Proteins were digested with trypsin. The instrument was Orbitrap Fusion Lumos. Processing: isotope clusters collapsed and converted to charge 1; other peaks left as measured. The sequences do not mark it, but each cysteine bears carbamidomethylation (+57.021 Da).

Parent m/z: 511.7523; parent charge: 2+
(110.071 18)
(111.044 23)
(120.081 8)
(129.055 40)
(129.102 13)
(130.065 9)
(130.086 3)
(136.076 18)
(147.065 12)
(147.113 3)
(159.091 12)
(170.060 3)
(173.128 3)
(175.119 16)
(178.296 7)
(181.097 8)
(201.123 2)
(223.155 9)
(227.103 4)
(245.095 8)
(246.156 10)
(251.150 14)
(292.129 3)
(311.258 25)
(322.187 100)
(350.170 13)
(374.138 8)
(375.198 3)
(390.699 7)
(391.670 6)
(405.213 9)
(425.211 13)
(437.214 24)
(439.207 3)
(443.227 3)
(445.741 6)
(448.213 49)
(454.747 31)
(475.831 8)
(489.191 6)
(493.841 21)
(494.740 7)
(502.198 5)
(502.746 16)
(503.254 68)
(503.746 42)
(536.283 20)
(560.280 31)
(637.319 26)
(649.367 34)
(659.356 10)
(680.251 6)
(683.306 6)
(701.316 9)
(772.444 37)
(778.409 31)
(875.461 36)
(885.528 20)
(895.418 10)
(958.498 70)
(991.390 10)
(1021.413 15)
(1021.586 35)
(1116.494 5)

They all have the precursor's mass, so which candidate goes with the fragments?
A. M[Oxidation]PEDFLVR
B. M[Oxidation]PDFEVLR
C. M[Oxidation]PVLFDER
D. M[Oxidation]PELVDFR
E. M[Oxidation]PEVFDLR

D (M[Oxidation]PELVDFR).

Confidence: 0.99
Peak annotations:
ion	m/z
y2	322.187
y7	875.461
y5	649.367
y6	778.409
b6-CH4SO	637.319
y3	437.214
y4	536.283
p-H2O++	502.746
y1	175.119
b6	701.316
immonium F	120.081
b3	374.138
b2-CH4SO	181.097
b2	245.095
b6-H2O	683.306